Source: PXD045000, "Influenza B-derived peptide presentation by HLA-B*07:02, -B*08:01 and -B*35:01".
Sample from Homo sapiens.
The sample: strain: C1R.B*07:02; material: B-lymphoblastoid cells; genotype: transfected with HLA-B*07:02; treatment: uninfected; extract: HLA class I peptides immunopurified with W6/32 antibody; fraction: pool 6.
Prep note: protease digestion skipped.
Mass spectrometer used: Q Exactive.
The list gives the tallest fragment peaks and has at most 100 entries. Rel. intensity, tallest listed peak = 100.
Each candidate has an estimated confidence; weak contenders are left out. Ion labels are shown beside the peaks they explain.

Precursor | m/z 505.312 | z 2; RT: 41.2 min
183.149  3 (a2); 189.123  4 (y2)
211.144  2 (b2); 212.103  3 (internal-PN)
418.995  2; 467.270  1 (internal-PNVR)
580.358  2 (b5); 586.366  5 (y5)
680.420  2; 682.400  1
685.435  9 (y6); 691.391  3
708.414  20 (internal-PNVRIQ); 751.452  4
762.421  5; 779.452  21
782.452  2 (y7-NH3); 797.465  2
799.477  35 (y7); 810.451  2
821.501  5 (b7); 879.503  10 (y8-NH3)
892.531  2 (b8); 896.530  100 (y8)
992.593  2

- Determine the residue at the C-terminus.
  V = valine.

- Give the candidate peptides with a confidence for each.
  IPNVRIQAV [fairly confident]

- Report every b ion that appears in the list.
  b2, b5, b7 and b8.